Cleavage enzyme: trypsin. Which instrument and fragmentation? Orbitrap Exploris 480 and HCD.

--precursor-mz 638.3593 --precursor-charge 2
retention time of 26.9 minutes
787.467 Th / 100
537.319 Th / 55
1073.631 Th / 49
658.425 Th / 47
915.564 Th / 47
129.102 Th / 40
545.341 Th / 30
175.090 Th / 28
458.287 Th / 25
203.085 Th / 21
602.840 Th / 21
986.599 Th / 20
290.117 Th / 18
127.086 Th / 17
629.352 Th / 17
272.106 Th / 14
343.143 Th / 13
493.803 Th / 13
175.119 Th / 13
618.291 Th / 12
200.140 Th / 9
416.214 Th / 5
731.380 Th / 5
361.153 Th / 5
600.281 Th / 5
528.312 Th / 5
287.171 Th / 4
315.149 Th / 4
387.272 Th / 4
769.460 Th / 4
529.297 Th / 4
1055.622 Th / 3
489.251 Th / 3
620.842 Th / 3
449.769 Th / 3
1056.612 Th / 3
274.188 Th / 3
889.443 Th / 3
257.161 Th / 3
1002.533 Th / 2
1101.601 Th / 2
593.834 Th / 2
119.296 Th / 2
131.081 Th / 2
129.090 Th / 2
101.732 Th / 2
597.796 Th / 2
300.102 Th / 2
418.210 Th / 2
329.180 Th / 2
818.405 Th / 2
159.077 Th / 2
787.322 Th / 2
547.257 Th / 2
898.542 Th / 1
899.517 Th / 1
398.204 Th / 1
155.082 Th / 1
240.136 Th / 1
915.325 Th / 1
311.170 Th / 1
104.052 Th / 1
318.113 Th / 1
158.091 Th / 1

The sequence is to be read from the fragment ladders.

Since the precursor at m/z 638.3593 has charge 2+, its neutral mass is 1274.704 Da.

y ions: C-terminus first, starting mass water plus a proton (19.018):
y1 175.119: +156.101 = R
y2 274.188: +99.069 = V
y3 387.272: +113.084 = L/I
y5 545.341: +158.069 = a gap (could be A + S, or G + T, in either order)
y6 658.425: +113.084 = L/I
y7 787.467: +129.042 = E
y8 915.564: +128.097 = K
y9 986.599: +71.035 = A
y10 1073.631: +87.032 = S
From the last y ion up to MH+: 202.08 = a gap (could be A + M, or C + V, or T + T, in either order)

For the b series, read from the N-terminus and start from a proton (1.007):
b2 203.085: +202.078 = a gap (could be A + M, or C + V, or D + S, or T + T, in either order)
b3 290.117: +87.032 = S
b4 361.153: +71.036 = A
b5 489.251: +128.098 = K
b6 618.291: +129.040 = E
b7 731.380: +113.089 = L/I
b8 818.405: +87.025 = S
b9 889.443: +71.038 = A
b10 1002.533: +113.090 = L/I
b11 1101.601: +99.068 = V
Last b ion to whole peptide (MH+, less water): 156.10 = R

Together the steps give <202.078>SAKELSALVR, with each open stretch written as its mass. Read L as L or I.

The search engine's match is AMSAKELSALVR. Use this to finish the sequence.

The gap of 202.078 is AM, calculated 202.078.
Calculated mass 1274.702 Da; observed 1274.704 Da.

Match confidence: firm
Ion assignments:
175.119 → y1
274.188 → y2
387.272 → y3
545.341 → y5
658.425 → y6
787.467 → y7
915.564 → y8
458.287 → y8^2
986.599 → y9
493.803 → y9^2
1073.631 → y10
537.319 → y10^2
602.840 → y11^2
203.085 → b2
290.117 → b3
361.153 → b4
489.251 → b5
618.291 → b6
731.380 → b7
818.405 → b8
889.443 → b9
1002.533 → b10
1101.601 → b11
158.091 → y1-NH3
257.161 → y2-NH3
528.312 → y5-NH3
769.460 → y7-H2O
898.542 → y8-NH3
449.769 → y8-NH3^2
1055.622 → y10-H2O
1056.612 → y10-NH3
593.834 → y11-H2O^2
272.106 → b3-H2O
343.143 → b4-H2O
600.281 → b6-H2O
175.090 → a2
629.352 → precursor-H2O^2
131.081 → SA-CO internal
159.077 → SA internal
200.140 → AK internal
287.171 → SAK internal
311.170 → AKE-H2O internal
329.180 → AKE internal
416.214 → SAKE internal
418.210 → MSAK internal
104.052 → imm M